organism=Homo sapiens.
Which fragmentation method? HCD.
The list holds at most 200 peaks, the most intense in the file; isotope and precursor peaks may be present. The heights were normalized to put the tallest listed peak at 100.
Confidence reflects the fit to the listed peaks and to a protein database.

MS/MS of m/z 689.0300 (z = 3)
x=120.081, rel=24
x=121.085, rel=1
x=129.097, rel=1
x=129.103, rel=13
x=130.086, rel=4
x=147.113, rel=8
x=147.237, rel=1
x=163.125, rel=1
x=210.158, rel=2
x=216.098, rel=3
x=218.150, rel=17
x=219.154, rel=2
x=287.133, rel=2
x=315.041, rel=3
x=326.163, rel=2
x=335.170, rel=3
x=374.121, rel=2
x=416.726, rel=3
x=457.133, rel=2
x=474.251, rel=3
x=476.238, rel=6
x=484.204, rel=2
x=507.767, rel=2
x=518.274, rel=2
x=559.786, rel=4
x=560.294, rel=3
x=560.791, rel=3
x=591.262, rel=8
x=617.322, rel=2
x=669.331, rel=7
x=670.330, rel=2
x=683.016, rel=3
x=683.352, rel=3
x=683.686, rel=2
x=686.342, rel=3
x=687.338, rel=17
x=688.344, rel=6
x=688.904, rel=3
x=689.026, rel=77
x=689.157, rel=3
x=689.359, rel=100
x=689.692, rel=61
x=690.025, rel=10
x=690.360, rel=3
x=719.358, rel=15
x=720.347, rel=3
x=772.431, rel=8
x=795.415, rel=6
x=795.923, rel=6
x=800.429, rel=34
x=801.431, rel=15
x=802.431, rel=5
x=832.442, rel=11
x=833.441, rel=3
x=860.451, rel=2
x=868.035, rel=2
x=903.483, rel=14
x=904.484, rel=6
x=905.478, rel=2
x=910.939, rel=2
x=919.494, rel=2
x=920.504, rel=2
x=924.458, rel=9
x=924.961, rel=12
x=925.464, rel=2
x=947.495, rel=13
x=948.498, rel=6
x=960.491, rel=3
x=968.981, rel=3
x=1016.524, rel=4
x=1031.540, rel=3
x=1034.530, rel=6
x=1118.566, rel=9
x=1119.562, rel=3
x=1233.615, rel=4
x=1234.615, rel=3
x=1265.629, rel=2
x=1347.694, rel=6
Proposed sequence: RLENSSLFSQALKDEEAK
Estimated confidence: probable
Modified residues: none
Calculated mass: 2064.0487 Da
Precursor mass error: +9.4 ppm
Bonds covered: 11 of 17
Protein match: Coiled-coil domain-containing protein 89 (CCDC89, Q8N998)
Protein's organism: Homo sapiens
Precursor neutral mass: 2064.068 Da
Order taken from the database: R1-S6
Assigned peaks: {"120.081": "imm(F)", "121.085": "imm(F) isotope", "129.103": "y1-H2O", "130.086": "y1-NH3", "147.113": "y1", "216.098": "internal-SQ", "218.150": "y2", "219.154": "y2 isotope", "287.133": "y5-H2O(2+)", "335.170": "b6-H2O(2+)", "374.121": "internal-DEE", "416.726": "y7(2+)", "474.251": "b8(2+)", "476.238": "y4", "507.767": "y9-NH3(2+)", "559.786": "y10(2+)", "591.262": "y5", "617.322": "b11(2+)", "669.331": "b6-H2O", "670.330": "b6-H2O isotope", "683.016": "parent-H2O(3+)", "683.352": "parent-H2O(3+) isotope", "683.686": "parent-H2O(3+) 2nd isotope", "687.338": "b6", "688.344": "b6 isotope", "689.026": "parent(3+)", "689.359": "parent(3+) isotope", "689.692": "parent(3+) 2nd isotope", "690.025": "parent(3+) 3rd isotope", "719.358": "y6", "772.431": "a7", "795.415": "b14(2+)", "795.923": "b14(2+) isotope", "800.429": "b7", "801.431": "b7 isotope", "802.431": "b7 2nd isotope", "832.442": "y7", "833.441": "y7 isotope", "903.483": "y8", "904.484": "y8 isotope", "919.494": "a8", "920.504": "a8 isotope", "924.458": "b16(2+)", "924.961": "b16(2+) isotope", "925.464": "b16(2+) 2nd isotope", "947.495": "b8", "948.498": "b8 isotope", "1016.524": "b9-H2O", "1031.540": "y9", "1034.530": "b9", "1118.566": "y10", "1119.562": "y10 isotope", "1233.615": "b11", "1234.615": "b11 isotope", "1265.629": "y11"}